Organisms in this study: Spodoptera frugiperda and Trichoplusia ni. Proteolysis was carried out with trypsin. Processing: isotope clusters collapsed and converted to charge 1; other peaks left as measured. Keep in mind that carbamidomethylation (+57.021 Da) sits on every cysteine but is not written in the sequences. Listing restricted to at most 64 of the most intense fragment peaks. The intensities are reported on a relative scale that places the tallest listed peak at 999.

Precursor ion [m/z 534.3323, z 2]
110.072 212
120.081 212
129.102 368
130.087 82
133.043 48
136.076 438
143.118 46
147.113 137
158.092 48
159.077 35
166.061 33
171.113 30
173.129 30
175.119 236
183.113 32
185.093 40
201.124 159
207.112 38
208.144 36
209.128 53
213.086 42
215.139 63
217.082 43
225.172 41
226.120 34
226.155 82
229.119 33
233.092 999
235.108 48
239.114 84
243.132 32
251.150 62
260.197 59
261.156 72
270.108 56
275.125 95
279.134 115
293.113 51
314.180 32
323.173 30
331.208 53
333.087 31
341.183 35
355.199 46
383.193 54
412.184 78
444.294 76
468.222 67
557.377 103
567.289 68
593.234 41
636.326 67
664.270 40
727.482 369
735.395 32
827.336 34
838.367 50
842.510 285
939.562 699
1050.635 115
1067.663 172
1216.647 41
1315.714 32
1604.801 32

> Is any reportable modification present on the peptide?
Nope.

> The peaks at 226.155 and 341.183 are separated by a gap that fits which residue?
The gap comes to 115.028. The residue that fits is aspartate (D), residue mass 115.027.

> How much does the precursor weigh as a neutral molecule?
That works out to 1066.650 Da: (m/z − 1.00728) × 2.

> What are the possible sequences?
KPDGLLLGVR, 0.99

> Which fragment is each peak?
y1-NH3 158.092; y1 175.119; b2-H2O 208.144; b2-NH3 209.128; b2 226.155; internal PDG 270.108; y3-NH3 314.180; b3-H2O 323.173; y3 331.208; b3 341.183; internal PDGL 383.193; y4 444.294; y5 557.377; y7 727.482; y8 842.510; y9 939.562; parent 1067.663

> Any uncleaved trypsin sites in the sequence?
Missed sites: 0.

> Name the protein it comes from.
Uncharacterized protein LOC118271797 (LOC118271797, A0A9R0D865, Spodoptera frugiperda), residues 83 to 92.